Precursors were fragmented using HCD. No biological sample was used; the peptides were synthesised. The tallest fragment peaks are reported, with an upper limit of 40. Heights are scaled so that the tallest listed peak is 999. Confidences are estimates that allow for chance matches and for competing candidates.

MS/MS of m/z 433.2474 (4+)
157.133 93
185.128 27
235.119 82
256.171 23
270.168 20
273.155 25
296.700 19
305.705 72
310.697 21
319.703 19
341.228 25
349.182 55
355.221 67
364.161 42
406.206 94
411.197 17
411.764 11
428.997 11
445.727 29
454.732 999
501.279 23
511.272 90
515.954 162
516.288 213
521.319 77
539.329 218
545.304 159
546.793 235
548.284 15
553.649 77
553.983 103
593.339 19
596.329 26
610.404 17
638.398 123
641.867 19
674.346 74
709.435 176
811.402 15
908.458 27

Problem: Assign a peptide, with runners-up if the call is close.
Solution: AIRPTVAIPHEPVSSR - almost certain

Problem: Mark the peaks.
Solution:
| m/z | ion |
|---|---|
| 454.732 | y8 2+ |
| 546.793 | y10 2+ |
| 539.329 | b5 |
| 516.288 | y14 3+ isotope |
| 709.435 | b7 |
| 515.954 | y14 3+ |
| 545.304 | y5 |
| 638.398 | b6 |
| 553.983 | y15 3+ isotope |
| 406.206 | y7 2+ |
| 157.133 | a2 |
| 511.272 | y9 2+ |
| 235.119 | internal PH |
| 521.319 | b5-H2O |
| 553.649 | y15 3+ |
| 674.346 | y6 |
| 355.221 | b7 2+ |
| 349.182 | y3 |
| 364.161 | internal PHE |
| 445.727 | y8-H2O 2+ |
| 185.128 | b2 |
| 908.458 | y8 |
| 596.329 | y11 2+ |
| 341.228 | b3 |
| 273.155 | y5 2+ |
| 310.697 | b6-H2O 2+ |
| 270.168 | b5 2+ |
| 641.867 | b12 2+ |
| 319.703 | b6 2+ |
| 593.339 | b11 2+ |
| 610.404 | a6 |
| 811.402 | y7 |
| 411.764 | b8 2+ |

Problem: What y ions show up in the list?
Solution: y3, y5, y6, y7, y8, y9, y10, y11, y14 and y15.

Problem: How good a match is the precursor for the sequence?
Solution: -1.7 ppm, based on a calculated m/z of 433.2482.

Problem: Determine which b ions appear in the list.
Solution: b2, b3, b5, b6, b7, b8, b11 and b12.

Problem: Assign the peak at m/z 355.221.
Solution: The ion observed at m/z 355.221 is b7 2+. It represents the first 7 residues (AIRPTVA), charge 2+.